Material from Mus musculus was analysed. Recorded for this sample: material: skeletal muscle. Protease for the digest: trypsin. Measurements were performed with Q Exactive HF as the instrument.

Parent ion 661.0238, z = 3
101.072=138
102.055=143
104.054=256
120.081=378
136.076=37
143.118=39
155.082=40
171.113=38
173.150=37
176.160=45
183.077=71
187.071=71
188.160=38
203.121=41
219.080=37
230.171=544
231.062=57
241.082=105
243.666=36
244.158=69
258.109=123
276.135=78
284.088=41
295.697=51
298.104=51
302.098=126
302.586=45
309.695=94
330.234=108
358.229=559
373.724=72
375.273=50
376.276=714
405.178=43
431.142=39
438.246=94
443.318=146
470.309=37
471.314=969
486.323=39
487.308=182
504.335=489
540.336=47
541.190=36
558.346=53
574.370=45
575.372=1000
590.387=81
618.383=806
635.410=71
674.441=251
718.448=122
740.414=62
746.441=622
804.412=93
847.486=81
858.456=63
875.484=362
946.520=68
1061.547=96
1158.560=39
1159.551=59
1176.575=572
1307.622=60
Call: (tmt)-QIFQEADDMVAQK(tmt), probability 0.99
Mods: a TMT 6/10/11-plex tag on the N-terminus and a TMT 6/10/11-plex tag on K13
Precursor mass error: +5.2 ppm
Intensity explained: 88%
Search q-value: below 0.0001
Protein's organism: Mus musculus
Neutral mass: 1980.050 Da
Ion assignments:
101.072=138 <imm Q>
102.055=143 <imm E>
104.054=256 <imm M>
120.081=378 <imm F>
136.076=37 <?>
143.118=39 <internal-VA-28>
155.082=40 <?>
171.113=38 <internal-VA>
173.150=37 <?>
176.160=45 <?>
183.077=71 <?>
187.071=71 <internal-AD>
188.160=38 <?>
203.121=41 <?>
219.080=37 <?>
230.171=544 <cleaved tag>
231.062=57 <internal-DD>
241.082=105 <?>
243.666=36 <?>
244.158=69 <y2-17^2>
258.109=123 <internal-QE>
276.135=78 <internal-FQ>
284.088=41 <?>
295.697=51 <?>
298.104=51 <?>
302.098=126 <internal-ADD>
302.586=45 <?>
309.695=94 <?>
330.234=108 <a1>
358.229=559 <b1>
373.724=72 <?>
375.273=50 <?>
376.276=714 <y1>
405.178=43 <internal-FQE>
431.142=39 <internal-EADD>
438.246=94 <?>
443.318=146 <a2>
470.309=37 <?>
471.314=969 <b2>
486.323=39 <y2-18>
487.308=182 <y2-17>
504.335=489 <y2>
540.336=47 <?>
541.190=36 <?>
558.346=53 <y3-17>
574.370=45 <?>
575.372=1000 <y3>
590.387=81 <a3>
618.383=806 <b3>
635.410=71 <?>
674.441=251 <y4>
718.448=122 <a4>
740.414=62 <?>
746.441=622 <b4>
804.412=93 <?>
847.486=81 <a5>
858.456=63 <b5-17>
875.484=362 <b5>
946.520=68 <b6>
1061.547=96 <b7>
1158.560=39 <b8-18>
1159.551=59 <b8-17>
1176.575=572 <b8>
1307.622=60 <b9>